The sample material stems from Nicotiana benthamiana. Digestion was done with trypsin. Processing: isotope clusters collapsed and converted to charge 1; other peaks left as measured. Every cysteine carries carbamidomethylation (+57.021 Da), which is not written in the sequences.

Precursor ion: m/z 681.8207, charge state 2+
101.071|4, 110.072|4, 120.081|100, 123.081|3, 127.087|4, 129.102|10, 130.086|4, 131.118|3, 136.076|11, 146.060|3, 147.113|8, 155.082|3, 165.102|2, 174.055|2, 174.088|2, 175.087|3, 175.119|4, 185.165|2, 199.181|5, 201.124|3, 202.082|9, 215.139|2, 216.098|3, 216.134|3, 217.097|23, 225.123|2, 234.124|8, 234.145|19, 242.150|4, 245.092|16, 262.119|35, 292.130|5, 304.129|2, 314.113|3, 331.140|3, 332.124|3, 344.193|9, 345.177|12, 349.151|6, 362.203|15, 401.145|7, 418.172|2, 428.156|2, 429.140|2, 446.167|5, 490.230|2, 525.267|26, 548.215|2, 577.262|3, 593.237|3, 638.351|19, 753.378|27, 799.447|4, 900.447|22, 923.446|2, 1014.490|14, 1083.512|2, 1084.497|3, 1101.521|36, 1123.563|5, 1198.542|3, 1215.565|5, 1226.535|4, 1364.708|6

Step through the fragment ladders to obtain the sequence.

The uncharged mass of the precursor at m/z 681.8207 (2+) is 1361.627 Da.

y fragments, read from the C-terminus, starting with one water and one proton (19.018):
y1 147.113: +128.095 = K
y2 234.145: +87.032 = S
y3 362.203: +128.058 = Q
y4 525.267: +163.064 = Y
y5 638.351: +113.084 = L/I
y6 753.378: +115.027 = D
y7 900.447: +147.069 = F
y8 1014.490: +114.043 = N
y9 1101.521: +87.031 = S
y10 1215.565: +114.044 = N
MH+ minus the last y ion: 147.07 = F

Here is the b series, read from the N-terminus and starting from a proton (1.007):
b2 262.119: +261.112 = possibly F + N
b3 349.151: +87.032 = S

We match the spectrum to FNSNFDLYQSK, calculated mass 1361.625 Da. Telling L from I takes more than these masses.

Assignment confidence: near certain, 99%
Annotated peaks: 147.113 -> y1, 234.145 -> y2, 362.203 -> y3, 525.267 -> y4, 638.351 -> y5, 753.378 -> y6, 900.447 -> y7, 1014.490 -> y8, 1101.521 -> y9, 1215.565 -> y10, 262.119 -> b2, 349.151 -> b3, 129.102 -> y1-H2O, 130.086 -> y1-NH3, 216.134 -> y2-H2O, 344.193 -> y3-H2O, 345.177 -> y3-NH3, 1083.512 -> y9-H2O, 1084.497 -> y9-NH3, 1198.542 -> y10-NH3, 245.092 -> b2-NH3, 331.140 -> b3-H2O, 332.124 -> b3-NH3, 446.167 -> b4-NH3, 593.237 -> b5-NH3, 234.124 -> a2, 174.088 -> int NS-CO, 202.082 -> int NS, 216.098 -> int QS, 292.130 -> int YQ, 490.230 -> int NFDL, 101.071 -> imm(Q), 120.081 -> imm(F), 136.076 -> imm(Y)